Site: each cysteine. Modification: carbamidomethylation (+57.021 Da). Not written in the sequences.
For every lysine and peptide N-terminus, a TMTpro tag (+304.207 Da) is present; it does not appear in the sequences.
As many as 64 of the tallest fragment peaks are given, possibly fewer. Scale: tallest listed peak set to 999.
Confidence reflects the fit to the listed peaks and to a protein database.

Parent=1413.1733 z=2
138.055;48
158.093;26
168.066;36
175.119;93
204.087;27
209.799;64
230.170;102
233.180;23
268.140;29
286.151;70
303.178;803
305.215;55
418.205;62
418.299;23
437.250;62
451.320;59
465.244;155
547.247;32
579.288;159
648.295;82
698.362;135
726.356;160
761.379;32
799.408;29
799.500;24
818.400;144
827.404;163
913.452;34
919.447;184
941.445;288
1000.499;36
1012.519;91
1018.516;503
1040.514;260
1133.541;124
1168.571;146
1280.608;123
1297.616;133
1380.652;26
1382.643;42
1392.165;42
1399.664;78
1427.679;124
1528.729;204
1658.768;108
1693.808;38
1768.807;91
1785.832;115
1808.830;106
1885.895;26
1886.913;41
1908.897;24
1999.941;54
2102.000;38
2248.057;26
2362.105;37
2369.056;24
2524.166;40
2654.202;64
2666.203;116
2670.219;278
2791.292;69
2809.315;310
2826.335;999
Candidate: CNFTNVQETFFDVTGLTEDQR
Confidence: almost certain
Modified residues: only the fixed ones
Precursor mass error: +0.8 ppm
Explained intensity: 61%
Backbone bonds with an ion: 20 of 20
Protein: Titin (TTN, A0A9F5I8Y1)
Taxon: Python bivittatus
Measured neutral mass: 2824.332 Da
Ions assigned: 303.178 y2, 1018.516 y9, 941.445 b5, 1040.514 b6, 1528.729 y13, 919.447 y8, 827.404 b4, 726.356 b3, 579.288 b2, 465.244 b1, 1168.571 b7, 818.400 y7, 698.362 a3, 1297.616 b8, 1133.541 y10, 1427.679 y12, 1280.608 y11, 1785.832 y15, 175.119 y1, 1012.519 a6, 1768.807 y15-NH3, 648.295 y5, 286.151 y2-NH3, 437.250 a1, 418.205 y3, 305.215 tag ion, 1000.499 y9-H2O, 913.452 a5, 761.379 y6, 547.247 y4, 799.408 a4, 158.093 y1-NH3, 1380.652 b9-H2O

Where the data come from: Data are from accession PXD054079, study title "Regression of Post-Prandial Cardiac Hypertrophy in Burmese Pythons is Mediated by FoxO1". The sample analysed here came from Python bivittatus. Digestion: trypsin. Acquisition was done on Q Exactive HF-X. Note that fragments of known charge are reported as if singly charged.